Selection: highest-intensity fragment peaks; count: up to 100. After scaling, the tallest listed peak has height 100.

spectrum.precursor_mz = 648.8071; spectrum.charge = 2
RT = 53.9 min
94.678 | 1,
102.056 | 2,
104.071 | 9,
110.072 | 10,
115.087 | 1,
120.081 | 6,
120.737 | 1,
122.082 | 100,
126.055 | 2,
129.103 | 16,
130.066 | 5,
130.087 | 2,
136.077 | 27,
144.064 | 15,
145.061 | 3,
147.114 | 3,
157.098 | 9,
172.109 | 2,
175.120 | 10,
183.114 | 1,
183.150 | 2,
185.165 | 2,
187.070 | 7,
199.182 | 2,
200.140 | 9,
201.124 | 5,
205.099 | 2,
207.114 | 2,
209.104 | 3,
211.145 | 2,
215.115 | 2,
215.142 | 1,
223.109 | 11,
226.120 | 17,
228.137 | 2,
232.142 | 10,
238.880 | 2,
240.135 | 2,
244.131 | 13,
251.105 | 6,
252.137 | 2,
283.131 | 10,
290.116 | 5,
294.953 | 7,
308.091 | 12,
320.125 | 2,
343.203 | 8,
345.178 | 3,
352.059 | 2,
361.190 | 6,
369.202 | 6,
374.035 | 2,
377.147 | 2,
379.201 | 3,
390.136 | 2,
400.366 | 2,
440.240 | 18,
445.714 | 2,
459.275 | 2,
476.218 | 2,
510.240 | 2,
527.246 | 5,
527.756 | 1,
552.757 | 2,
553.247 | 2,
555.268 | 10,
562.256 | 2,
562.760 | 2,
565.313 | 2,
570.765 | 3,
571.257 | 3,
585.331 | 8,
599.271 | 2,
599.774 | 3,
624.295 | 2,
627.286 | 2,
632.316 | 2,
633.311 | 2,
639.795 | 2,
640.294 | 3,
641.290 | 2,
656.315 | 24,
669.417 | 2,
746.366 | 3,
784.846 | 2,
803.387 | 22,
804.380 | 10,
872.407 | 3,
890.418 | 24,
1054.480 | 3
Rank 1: VGSYSFTDAHGR - 99%
Chemical formula: C56H81N17O19; Theoretical neutral mass: 1295.5895 Da; Error: +7.8 ppm; Backbone bonds with an ion: 11 of 11; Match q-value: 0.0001; Source protein: Cuticle protein (IscW_ISCW016308, B7P5Q3); Location: 36-47; Residues whose order the peaks leave open: none
Fragment annotation:
y1	175.120
y2	232.142
y3	369.202
y4	440.240
y5	555.268
y6	656.315
y7	803.387
y8	890.418
y8^2	445.714
y9^2	527.246
y10^2	570.765
y11^2	599.271
b2	157.098
b3	244.131
y2-NH3	215.115
y8-H2O	872.407
b3-H2O	226.120
b5-H2O	476.218
a2	129.103
p-H2O^2	639.795
p-NH3^2	640.294
int. GS	145.061
int. AH	209.104
int. SY-CO	223.109
int. SY	251.105
H immonium	110.072
F immonium	120.081
Y immonium	136.077
y11^2 isotope	599.774

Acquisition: The study's record names Ixodes scapularis and Oryctolagus cuniculus. Experimental condition: extract: urea protein extract, trypsin digest. Digestion enzyme: trypsin. Mass spectrometer used: Q Exactive HF.